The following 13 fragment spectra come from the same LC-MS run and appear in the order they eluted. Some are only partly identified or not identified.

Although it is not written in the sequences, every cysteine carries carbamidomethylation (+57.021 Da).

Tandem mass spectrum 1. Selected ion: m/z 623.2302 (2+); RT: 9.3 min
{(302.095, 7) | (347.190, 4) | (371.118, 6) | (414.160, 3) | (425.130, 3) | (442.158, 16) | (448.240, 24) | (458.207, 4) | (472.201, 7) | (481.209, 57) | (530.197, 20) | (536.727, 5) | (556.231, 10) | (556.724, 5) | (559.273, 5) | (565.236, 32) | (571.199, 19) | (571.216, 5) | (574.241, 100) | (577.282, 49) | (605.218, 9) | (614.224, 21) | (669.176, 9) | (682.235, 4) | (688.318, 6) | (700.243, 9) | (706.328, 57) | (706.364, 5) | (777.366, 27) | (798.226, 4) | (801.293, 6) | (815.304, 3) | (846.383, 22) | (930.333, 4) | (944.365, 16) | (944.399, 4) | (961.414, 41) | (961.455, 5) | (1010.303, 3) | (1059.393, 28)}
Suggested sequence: no peptide assigned

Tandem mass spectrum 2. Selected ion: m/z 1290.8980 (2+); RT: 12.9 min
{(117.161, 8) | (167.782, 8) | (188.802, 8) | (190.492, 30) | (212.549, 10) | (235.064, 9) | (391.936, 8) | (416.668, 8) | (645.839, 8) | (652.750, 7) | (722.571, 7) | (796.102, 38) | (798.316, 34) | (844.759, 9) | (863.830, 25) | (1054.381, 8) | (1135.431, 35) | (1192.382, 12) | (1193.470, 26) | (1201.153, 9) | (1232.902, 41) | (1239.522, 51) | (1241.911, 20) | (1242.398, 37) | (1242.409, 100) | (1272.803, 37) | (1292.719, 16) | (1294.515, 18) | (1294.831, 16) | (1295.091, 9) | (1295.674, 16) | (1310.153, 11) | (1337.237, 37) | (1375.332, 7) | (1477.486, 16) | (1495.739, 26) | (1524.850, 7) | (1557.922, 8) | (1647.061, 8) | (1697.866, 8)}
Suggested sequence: unknown

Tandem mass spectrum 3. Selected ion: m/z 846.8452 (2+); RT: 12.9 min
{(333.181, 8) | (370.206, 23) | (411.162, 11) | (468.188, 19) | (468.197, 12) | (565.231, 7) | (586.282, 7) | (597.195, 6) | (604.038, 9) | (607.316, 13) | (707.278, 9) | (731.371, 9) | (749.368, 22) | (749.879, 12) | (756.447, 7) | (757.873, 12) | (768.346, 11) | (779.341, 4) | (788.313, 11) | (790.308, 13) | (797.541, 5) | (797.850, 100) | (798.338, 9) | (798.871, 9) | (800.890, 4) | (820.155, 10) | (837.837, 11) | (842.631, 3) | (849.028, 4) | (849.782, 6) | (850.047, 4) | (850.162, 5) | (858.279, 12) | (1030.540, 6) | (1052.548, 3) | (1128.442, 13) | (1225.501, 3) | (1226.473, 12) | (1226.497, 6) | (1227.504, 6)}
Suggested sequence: none found

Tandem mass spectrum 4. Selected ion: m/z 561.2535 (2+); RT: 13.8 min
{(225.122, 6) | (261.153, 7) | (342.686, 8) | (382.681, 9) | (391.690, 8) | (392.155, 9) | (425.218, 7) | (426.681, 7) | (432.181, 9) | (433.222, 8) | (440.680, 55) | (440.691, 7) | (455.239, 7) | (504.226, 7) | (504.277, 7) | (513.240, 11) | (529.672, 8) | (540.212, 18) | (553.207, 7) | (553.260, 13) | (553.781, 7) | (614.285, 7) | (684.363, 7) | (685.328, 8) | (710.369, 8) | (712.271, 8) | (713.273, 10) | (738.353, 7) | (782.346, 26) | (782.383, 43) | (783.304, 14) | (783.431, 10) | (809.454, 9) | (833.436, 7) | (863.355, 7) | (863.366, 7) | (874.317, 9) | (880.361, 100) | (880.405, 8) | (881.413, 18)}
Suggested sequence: unassigned

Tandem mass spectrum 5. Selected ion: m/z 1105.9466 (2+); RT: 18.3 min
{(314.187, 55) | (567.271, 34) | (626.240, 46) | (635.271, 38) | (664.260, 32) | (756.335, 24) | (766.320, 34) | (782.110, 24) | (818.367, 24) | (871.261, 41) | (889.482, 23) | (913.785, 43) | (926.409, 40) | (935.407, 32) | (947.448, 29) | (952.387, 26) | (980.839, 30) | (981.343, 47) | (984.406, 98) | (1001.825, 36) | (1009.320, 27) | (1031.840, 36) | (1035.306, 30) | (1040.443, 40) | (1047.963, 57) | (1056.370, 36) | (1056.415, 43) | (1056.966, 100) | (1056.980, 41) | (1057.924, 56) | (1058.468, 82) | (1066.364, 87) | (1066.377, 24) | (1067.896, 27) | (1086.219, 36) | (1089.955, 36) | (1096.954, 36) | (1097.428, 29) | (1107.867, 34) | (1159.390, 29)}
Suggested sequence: no peptide assigned

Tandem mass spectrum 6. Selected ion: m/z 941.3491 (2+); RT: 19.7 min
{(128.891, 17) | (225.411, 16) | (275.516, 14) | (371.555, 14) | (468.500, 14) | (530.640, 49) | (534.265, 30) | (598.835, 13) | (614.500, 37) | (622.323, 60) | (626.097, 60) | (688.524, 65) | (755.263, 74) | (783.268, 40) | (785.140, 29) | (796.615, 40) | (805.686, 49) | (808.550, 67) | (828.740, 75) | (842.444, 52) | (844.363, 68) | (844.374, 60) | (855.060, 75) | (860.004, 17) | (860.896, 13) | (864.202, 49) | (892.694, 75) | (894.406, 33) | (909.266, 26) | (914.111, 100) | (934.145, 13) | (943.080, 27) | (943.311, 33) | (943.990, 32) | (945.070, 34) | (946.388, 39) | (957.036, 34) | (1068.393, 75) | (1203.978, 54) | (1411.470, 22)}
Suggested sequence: none found

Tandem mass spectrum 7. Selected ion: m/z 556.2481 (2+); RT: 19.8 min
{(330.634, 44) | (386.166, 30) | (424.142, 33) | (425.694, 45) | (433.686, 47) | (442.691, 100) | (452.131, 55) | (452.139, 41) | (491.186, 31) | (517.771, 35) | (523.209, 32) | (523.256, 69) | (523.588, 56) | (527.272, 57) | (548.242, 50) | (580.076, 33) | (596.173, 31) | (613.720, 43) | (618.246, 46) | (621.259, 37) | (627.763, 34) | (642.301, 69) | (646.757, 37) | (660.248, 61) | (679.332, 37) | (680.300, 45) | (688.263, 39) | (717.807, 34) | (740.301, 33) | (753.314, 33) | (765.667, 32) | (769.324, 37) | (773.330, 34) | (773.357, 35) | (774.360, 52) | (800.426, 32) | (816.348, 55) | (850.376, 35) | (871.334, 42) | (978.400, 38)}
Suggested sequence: none found

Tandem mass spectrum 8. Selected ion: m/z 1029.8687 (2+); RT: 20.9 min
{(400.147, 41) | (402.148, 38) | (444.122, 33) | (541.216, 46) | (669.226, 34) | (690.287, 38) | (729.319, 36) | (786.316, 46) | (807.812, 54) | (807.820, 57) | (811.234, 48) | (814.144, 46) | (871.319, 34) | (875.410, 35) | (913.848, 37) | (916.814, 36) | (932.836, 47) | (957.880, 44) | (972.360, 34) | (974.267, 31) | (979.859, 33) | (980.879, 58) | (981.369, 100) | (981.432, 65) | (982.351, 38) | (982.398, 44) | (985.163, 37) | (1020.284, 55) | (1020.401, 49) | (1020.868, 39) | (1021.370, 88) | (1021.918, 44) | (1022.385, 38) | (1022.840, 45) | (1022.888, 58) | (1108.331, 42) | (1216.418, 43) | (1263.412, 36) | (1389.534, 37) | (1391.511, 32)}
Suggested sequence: EERSGMT[Phospho]TDDDTM[Oxidation]SEMK
ID confidence: 20%
Runners-up: EERSGMT[Phospho]TDDDTMSEM[Oxidation]K, 20%; EERSGMTT[Phospho]DDDTM[Oxidation]SEMK, 15%
Same sequence; the site is what is uncertain.
Peak identities, assuming the first: 690.287: b6; 871.319: b7; 972.360: b8; 980.879: precursor-98^2; 1020.868: precursor-18^2; 1021.370: precursor-17^2

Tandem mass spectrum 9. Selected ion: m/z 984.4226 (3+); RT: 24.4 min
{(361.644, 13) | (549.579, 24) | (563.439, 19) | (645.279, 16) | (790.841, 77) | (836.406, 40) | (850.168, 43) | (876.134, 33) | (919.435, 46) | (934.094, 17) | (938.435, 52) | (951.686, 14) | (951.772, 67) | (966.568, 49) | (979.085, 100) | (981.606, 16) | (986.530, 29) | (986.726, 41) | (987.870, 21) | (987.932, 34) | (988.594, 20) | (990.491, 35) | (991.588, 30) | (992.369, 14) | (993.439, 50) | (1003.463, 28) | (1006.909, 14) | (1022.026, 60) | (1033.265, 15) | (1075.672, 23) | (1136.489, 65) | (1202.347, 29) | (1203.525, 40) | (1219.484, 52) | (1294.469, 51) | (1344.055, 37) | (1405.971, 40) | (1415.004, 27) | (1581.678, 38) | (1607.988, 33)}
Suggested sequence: unidentified

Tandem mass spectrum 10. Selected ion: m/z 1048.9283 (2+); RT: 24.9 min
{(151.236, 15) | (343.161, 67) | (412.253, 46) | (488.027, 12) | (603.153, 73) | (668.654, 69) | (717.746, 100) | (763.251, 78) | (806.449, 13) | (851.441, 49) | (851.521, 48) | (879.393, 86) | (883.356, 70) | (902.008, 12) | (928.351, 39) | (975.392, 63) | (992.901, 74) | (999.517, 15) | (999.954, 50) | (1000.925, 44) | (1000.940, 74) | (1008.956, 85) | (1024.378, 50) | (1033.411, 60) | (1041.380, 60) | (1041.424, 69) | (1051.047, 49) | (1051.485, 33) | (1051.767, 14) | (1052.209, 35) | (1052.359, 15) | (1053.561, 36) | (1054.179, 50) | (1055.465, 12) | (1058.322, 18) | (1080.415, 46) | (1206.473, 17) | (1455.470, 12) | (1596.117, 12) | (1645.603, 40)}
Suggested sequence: unidentified

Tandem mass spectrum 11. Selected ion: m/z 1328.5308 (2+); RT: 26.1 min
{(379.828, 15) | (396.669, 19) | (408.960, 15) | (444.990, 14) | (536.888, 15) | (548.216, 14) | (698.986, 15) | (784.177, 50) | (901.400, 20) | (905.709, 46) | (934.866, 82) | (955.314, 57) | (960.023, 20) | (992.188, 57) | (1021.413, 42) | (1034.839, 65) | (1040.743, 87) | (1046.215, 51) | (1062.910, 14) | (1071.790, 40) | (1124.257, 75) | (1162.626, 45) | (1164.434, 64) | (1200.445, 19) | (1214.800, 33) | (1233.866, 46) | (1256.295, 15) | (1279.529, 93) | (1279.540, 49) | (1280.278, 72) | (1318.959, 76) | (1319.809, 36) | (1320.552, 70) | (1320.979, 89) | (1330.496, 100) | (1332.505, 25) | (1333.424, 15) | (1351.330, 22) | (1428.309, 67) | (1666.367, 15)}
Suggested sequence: not identified

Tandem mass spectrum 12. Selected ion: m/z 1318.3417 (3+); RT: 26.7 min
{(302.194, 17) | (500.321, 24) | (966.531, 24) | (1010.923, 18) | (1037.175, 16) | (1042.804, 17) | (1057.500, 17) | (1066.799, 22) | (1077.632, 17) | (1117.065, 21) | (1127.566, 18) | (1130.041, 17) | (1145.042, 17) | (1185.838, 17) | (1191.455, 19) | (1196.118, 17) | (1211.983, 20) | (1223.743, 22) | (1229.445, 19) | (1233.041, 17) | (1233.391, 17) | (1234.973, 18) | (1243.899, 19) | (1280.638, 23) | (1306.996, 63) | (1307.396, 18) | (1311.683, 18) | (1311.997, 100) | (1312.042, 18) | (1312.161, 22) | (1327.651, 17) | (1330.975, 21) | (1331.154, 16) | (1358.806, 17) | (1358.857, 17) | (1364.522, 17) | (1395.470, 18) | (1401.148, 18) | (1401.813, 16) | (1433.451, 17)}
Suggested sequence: no reliable match

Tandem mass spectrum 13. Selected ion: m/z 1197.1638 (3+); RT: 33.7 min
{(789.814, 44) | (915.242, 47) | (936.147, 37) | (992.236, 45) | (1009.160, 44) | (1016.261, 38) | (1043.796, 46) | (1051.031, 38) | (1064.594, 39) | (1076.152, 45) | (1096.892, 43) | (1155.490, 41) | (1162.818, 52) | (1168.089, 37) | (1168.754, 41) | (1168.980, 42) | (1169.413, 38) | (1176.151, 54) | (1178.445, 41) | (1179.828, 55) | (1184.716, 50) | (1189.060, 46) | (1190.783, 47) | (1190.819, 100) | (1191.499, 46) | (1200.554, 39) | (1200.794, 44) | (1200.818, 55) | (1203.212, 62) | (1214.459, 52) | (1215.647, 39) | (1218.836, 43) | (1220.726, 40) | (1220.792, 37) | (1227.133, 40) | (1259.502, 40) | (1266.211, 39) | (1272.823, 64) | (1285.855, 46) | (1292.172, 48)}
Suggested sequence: unidentified

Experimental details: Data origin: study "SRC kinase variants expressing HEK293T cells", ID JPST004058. The biological source of the sample is Homo sapiens. Recorded for this sample: strain: HEK293T; material: cell lysate; extract: TiO2 phosphopeptide enrichment. Digestion was done with trypsin.